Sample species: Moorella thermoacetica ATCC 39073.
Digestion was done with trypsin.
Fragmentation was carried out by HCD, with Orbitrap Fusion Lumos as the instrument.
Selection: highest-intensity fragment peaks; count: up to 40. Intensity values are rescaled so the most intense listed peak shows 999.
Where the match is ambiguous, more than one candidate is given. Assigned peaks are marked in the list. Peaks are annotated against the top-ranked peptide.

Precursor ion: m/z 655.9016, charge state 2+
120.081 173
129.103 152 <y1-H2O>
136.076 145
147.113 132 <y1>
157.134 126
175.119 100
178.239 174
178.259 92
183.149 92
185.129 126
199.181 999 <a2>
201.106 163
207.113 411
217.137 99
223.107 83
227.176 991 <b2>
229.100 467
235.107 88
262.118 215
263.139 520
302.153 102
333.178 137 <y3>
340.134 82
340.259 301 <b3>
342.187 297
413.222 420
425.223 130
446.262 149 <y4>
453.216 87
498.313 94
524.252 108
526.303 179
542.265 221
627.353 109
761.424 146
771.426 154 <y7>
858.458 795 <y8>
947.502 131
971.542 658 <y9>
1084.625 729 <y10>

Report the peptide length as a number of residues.
12 amino acid residues.

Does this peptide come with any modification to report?
No, none to report.

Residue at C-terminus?
Lysine, written K.

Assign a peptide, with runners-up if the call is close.
* LLLLSDPLLGEK - 0.99

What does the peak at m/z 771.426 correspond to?
m/z 771.426, ion y7, the last 7 residues (DPLLGEK), charge 1+.

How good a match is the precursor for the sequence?
Error +2.2 ppm vs. calculated m/z 655.9001.

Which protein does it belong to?
Phosphoenolpyruvate-protein phosphotransferase (Moth_0016, Q2RMI3), residues 79 to 90 (not unique: other genes encoding it, 2).